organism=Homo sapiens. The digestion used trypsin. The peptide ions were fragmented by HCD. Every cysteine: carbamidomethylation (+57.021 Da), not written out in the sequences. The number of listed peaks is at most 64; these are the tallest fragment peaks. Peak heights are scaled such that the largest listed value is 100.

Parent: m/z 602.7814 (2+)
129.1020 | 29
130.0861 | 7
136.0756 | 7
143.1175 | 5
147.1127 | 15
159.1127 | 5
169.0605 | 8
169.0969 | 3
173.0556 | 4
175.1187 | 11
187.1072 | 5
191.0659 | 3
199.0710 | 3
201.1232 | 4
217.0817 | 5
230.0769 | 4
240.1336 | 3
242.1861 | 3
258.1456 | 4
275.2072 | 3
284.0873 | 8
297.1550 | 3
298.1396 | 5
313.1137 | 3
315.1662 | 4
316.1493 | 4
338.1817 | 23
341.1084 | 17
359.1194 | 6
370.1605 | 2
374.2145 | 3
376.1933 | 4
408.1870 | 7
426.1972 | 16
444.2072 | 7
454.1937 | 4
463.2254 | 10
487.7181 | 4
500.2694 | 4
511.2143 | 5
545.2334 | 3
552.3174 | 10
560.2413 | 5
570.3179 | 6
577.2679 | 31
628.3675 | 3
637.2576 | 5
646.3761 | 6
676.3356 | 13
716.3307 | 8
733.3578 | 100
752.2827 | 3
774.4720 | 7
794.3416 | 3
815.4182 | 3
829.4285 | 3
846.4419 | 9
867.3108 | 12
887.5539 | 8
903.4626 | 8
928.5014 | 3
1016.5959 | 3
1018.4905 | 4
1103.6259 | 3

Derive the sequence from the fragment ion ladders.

Since the precursor at m/z 602.7814 has charge 2+, its neutral mass is 1203.548 Da.

y series, C-terminal residue first, counted from water plus a proton (19.018):
y1 175.1187: +156.1009 = R
y3 376.1933: +201.0746 = perhaps N + S (order unknown)
y4 463.2254: +87.0321 = S
y5 577.2679: +114.0425 = N
y6 676.3356: +99.0677 = V
y7 733.3578: +57.0222 = G
y8 846.4419: +113.0841 = L/I
y9 903.4626: +57.0207 = G
y10 1018.4905: +115.0279 = maybe D
Delta mass, final y ion to intact peptide (MH+): 186.07 = perhaps W, or A + D, or E + G (order unknown)

Putting the steps together: [186.07 Da][115.0279 Da]GLGVNS[201.0746 Da]R. This is not a full sequence. I and L are not distinguished.

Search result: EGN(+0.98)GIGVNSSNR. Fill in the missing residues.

186.07: EG, 186.064 by calculation
115.0279: N(+0.98), 115.027 by calculation
201.0746: SN, 201.075 by calculation
Peptide mass: 1203.548 Da (calculated).

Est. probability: 0.99
Fragment annotation: y7 at 733.3578; y5 at 577.2679; b4-18 at 341.1084; y6 at 676.3356; y1 at 175.1187; y4 at 463.2254; y8 at 846.4419; y9 at 903.4626; y7-17 at 716.3307; b3-18 at 284.0873; b2-18 at 169.0605; b4 at 359.1194; b6-18 at 511.2143; y5-17 at 560.2413; y3 at 376.1933; int(GN(+0.98)G) at 230.0769; y10 at 1018.4905; int(GN(+0.98)) at 173.0556; b5-18 at 454.1937